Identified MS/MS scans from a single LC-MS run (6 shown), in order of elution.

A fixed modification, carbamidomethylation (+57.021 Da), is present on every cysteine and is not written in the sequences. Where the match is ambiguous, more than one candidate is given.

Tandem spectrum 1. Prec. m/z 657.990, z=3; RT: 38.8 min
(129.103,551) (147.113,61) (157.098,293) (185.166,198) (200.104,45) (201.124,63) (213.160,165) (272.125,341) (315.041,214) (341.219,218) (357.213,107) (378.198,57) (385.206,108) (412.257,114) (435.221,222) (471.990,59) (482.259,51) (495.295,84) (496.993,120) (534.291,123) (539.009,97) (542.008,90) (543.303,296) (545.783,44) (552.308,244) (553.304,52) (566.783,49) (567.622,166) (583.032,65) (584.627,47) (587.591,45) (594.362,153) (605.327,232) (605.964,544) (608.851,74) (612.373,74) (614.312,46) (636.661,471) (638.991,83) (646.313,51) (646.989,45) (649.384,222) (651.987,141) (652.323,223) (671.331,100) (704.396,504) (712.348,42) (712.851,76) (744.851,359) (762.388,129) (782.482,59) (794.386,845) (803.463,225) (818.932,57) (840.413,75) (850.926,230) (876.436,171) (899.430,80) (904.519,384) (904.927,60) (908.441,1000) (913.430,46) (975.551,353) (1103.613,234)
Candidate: GVDIVM(ox)NHHLQETSFTK (confidence 99%)
Calculated mass: 1970.9520 Da; Share of listed intensity explained: 58%; Measured neutral mass: 1970.948 Da
Peaks accounted for: a2 (129.103), y1 (147.113), b2 (157.098), internal IV-28 (185.166), internal IV (213.160), b3 (272.125), a4 (357.213), b4 (385.206), y4 (482.259), y9^2 (545.783), b10^2 (566.783), y14^3 (567.622), y15^3 (605.964), y10^2 (614.312), p-64^3 (636.661), p-18^3 (651.987), p-17^3 (652.323), y11^2 (671.331), y6 (712.348), y12-64^2 (712.851), y12^2 (744.851), y13-64^2 (762.388), y13^2 (794.386), y14-64^2 (818.932), y7 (840.413), y14^2 (850.926), y15-64^2 (876.436), y15-18^2 (899.430), b16-17^2 (904.927), y15^2 (908.441), b16^2 (913.430)

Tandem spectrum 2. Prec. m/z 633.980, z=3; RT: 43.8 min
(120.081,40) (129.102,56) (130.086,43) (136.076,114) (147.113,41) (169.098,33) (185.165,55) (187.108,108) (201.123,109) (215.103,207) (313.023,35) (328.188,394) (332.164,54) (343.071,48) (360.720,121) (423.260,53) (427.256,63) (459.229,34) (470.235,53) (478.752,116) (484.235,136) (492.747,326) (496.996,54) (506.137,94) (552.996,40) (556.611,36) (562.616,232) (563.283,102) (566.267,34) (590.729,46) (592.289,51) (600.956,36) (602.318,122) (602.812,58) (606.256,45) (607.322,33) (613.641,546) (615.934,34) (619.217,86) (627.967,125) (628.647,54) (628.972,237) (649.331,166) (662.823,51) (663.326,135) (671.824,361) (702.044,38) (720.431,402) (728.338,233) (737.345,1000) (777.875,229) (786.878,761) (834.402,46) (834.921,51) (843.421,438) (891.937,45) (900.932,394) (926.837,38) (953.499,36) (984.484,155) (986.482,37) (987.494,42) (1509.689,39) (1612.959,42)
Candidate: VDIVMN(deam)HHLQETSFTK (confidence 85%) / VDIVMNHHLQ(deam)ETSFTK (confidence 5%)
Too few site-determining ions to place the modification firmly.
Calculated mass: 1898.9196 Da; Share of listed intensity explained: 53%; Measured neutral mass: 1898.918 Da
Peaks accounted for for the first candidate: imm. F (120.081), y1-18 (129.102), y1-17 (130.086), y1 (147.113), a2 (187.108), b2 (215.103), b3 (328.188), b4 (427.256), internal DIVM (459.229), y14^3 (562.616), y15^3 (600.956), y11-18^2 (662.823), y11^2 (671.824), y12-18^2 (728.338), y12^2 (737.345), y13-18^2 (777.875), y13^2 (786.878), y14^2 (843.421), y15-18^2 (891.937), y15^2 (900.932), y8 (953.499)

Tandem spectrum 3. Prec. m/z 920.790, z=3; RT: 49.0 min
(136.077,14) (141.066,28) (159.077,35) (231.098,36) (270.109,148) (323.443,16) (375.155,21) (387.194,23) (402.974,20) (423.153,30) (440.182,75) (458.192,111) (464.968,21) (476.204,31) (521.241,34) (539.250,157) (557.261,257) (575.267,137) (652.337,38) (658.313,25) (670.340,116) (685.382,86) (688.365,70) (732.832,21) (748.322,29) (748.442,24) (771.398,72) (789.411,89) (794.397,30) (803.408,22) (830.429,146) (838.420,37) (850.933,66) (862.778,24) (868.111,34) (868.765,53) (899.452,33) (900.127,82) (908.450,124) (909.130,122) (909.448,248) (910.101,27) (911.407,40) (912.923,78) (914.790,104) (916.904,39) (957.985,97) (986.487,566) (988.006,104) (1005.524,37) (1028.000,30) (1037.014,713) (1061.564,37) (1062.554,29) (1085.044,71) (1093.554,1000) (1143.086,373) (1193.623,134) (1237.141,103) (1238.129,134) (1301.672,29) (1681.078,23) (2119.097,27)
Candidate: GTESTVITGVDIVM(ox)NHHLQETSFTK (confidence 90%)
Calculated mass: 2759.3436 Da; Share of listed intensity explained: 71%; Measured neutral mass: 2759.348 Da
Peaks accounted for: b2-18 (141.066), b2 (159.077), internal TE (231.098), b3-18 (270.109), b4 (375.155), b5-18 (458.192), b5 (476.204), b6-18 (557.261), b6 (575.267), b7-18 (670.340), b7 (688.365), b8-18 (771.398), b8 (789.411), y13^2 (794.397), y14^2 (850.933), y23^3 (868.111), y15-18^2 (899.452), y15^2 (908.450), p-18^3 (914.790), y16^2 (957.985), y17^2 (986.487), y18-18^2 (1028.000), y18^2 (1037.014), y19-64^2 (1061.564), y19-17^2 (1085.044), y19^2 (1093.554), y20^2 (1143.086), y21^2 (1193.623), y22^2 (1237.141), y23^2 (1301.672)

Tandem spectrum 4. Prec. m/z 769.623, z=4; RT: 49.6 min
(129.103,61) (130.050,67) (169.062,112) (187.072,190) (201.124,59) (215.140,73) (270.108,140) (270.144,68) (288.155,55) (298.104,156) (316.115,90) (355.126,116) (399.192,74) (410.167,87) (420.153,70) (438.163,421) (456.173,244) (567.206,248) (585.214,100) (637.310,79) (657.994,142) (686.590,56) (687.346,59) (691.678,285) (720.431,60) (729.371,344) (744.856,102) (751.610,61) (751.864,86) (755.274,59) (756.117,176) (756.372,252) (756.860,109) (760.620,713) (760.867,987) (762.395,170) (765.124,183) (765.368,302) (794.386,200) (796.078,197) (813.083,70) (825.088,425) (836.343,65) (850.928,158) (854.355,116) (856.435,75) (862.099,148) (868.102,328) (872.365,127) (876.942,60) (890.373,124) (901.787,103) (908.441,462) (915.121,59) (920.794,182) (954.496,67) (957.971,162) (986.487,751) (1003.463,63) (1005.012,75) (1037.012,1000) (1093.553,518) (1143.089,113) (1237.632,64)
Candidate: EGEGTESTVITGVDIVM(ox)NHHLQETSFTK (confidence 99%)
Calculated mass: 3074.4503 Da; Share of listed intensity explained: 63%; Measured neutral mass: 3074.463 Da
Peaks accounted for: y1-18 (129.103), b2-18 (169.062), b2 (187.072), internal TV (201.124), internal IT (215.140), internal STV-18 (270.144), internal STV (288.155), b3-18 (298.104), b3 (316.115), b4-18 (355.126), b5-18 (456.173), b6-18 (585.214), y17^3 (657.994), y18^3 (691.678), y19^3 (729.371), y12^2 (744.856), y20^3 (762.395), p-18^4 (765.124), p-17^4 (765.368), y13^2 (794.386), y21^3 (796.078), y22^3 (825.088), y14^2 (850.928), y23^3 (868.102), b9-18 (872.365), b9 (890.373), y24^3 (901.787), y15^2 (908.441), y25^3 (920.794), y16^2 (957.971), y17^2 (986.487), b10 (1003.463), y18-64^2 (1005.012), y18^2 (1037.012), y19^2 (1093.553), y20^2 (1143.089)

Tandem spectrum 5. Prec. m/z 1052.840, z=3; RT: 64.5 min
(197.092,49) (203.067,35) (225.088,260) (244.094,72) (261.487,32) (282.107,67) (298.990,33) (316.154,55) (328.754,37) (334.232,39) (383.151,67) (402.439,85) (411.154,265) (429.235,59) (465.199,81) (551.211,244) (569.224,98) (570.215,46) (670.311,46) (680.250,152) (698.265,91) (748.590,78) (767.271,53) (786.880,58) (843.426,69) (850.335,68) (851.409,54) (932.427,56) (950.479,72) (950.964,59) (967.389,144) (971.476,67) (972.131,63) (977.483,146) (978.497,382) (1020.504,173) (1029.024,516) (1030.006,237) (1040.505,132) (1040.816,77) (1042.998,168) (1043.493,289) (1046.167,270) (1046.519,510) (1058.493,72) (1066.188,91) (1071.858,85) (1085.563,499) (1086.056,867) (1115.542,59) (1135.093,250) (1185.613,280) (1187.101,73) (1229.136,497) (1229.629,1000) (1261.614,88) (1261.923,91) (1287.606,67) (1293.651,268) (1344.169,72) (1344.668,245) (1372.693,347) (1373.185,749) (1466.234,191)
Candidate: PEGEGTESTVITGVDIVMNHHLQETSFTK (confidence 85%) / none of these (confidence 15%)
Calculated mass: 3155.5081 Da; Share of listed intensity explained: 55%; Measured neutral mass: 3155.498 Da
Peaks accounted for: internal GEG (244.094), internal MNH (383.151), internal ETSF (465.199), y27^3 (977.483), y17^2 (978.497), y18-17^2 (1020.504), y18^2 (1029.024), y19^2 (1085.563), y19^2 13C (1086.056), y20^2 (1135.093), y21^2 (1185.613), y22^2 (1229.136), y22^2 13C (1229.629), b24^2 (1287.606), y23^2 (1293.651), y24^2 (1344.169), y25^2 (1372.693), y25^2 13C (1373.185)

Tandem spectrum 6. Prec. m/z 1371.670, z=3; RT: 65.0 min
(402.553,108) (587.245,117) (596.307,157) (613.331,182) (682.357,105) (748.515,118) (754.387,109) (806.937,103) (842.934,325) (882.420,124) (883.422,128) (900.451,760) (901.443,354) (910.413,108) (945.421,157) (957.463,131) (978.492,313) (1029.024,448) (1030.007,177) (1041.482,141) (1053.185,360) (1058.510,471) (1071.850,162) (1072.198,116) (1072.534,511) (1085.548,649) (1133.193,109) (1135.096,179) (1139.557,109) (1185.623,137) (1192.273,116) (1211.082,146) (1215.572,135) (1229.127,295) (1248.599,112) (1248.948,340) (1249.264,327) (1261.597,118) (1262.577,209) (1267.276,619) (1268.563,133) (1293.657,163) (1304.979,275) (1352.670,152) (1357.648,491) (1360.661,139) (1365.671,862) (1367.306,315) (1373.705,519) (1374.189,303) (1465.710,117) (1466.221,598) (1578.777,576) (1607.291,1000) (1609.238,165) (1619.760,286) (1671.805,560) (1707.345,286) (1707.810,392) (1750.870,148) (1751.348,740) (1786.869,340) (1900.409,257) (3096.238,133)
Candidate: SLIGGNASAEGPEGEGTESTVITGVDIVMNHHLQETSFTK (confidence 90%)
Calculated mass: 4111.9644 Da; Share of listed intensity explained: 49%; Measured neutral mass: 4111.988 Da
Peaks accounted for: b7-17 (596.307), b7 (613.331), b8-18 (682.357), b9-17 (754.387), y14^2 (842.934), b10-17 (883.422), b10 (900.451), b11 (957.463), y17^2 (978.492), y18^2 (1029.024), y9-18 (1072.534), y19^2 (1085.548), y20^2 (1135.096), y21^2 (1185.623), y22^2 (1229.127), y37^3 (1267.276), y23^2 (1293.657), p-18^3 (1365.671), y27^2 (1465.710), y29^2 (1578.777), y30^2 (1607.291), y31^2 (1671.805), y32^2 (1707.345), y33^2 (1750.870), y37^2 (1900.409)

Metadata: Source species: Homo sapiens. Precursor fragmentation: HCD.